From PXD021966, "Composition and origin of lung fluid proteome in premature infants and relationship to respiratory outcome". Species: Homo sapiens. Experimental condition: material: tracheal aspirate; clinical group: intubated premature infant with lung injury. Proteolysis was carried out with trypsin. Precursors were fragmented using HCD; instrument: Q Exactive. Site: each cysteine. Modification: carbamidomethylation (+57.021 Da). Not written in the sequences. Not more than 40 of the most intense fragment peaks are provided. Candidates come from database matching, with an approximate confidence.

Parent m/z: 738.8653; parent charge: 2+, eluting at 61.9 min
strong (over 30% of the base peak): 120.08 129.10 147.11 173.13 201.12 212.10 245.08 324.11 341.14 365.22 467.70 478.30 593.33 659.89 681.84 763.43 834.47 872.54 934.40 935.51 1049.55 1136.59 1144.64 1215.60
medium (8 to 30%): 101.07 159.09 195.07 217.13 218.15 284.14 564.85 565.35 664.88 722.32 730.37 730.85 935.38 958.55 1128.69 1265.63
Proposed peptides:
1) NPESNTAGLDIFAK	99%
PTMs: none
Formula: C64H101N17O23
Monoisotopic mass: 1475.7256 Da
Precursor error: -6.5 ppm
Matched intensity: 55%
Backbone bonds with an ion: 12 of 13
Protein match: Chloride intracellular channel protein 1 (CLIC1, O00299)
Organism: Homo sapiens
Measured neutral mass: 1475.716 Da
Specificity: one end was not made by the enzyme
Order not shown by the fragments: G8-L9
Matched peaks:
147.11 → y(1)
218.15 → y(2)
365.22 → y(3)
478.30 → y(4)
593.33 → y(5)
763.43 → y(7)
834.47 → y(8)
935.51 → y(9)
1049.55 → y(10)
1136.59 → y(11)
1265.63 → y(12)
681.84 → y(13) 2+
212.10 → b(2)
341.14 → b(3)
129.10 → y(1)-H2O
201.12 → y(2)-NH3
195.07 → b(2)-NH3
324.11 → b(3)-NH3
120.08 → Imm-F